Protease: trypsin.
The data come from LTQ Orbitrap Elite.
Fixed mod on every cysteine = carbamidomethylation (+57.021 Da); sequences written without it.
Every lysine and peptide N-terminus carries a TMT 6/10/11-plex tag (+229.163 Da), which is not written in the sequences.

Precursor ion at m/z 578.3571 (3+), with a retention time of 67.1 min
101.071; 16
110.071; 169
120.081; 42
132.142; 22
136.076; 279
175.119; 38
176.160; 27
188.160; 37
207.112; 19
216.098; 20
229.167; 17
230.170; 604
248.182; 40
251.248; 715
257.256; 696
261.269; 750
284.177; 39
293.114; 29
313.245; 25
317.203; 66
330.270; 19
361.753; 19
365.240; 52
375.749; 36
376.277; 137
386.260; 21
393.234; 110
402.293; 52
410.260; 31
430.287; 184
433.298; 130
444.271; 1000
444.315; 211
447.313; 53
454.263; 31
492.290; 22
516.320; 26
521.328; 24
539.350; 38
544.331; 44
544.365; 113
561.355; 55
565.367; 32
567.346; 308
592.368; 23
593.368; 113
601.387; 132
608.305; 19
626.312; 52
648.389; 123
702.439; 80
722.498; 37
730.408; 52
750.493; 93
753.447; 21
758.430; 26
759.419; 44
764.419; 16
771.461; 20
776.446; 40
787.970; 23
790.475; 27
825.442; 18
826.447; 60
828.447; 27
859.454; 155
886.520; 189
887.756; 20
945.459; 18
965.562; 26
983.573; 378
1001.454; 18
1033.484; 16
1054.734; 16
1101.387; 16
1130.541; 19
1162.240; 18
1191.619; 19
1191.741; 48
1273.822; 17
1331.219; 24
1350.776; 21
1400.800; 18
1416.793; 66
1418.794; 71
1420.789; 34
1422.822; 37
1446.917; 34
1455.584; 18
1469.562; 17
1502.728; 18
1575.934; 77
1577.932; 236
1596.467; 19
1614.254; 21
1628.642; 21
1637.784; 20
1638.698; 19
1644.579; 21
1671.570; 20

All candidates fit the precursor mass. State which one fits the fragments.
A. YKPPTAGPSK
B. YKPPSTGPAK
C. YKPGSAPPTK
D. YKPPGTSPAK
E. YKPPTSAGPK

B fits best.

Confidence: 99%
What each peak is:
136.076 → imm Y
230.170 → tag ion
365.240 → a1
375.749 → b2++
376.277 → y1
393.234 → b1
430.287 → y2-NH3
447.313 → y2
492.290 → y8++
516.320 → b5++
544.365 → y3
601.387 → y4
702.439 → y5
722.498 → a2
750.493 → b2
771.461 → y6-H2O
886.520 → y7
965.562 → y8-H2O
983.573 → y8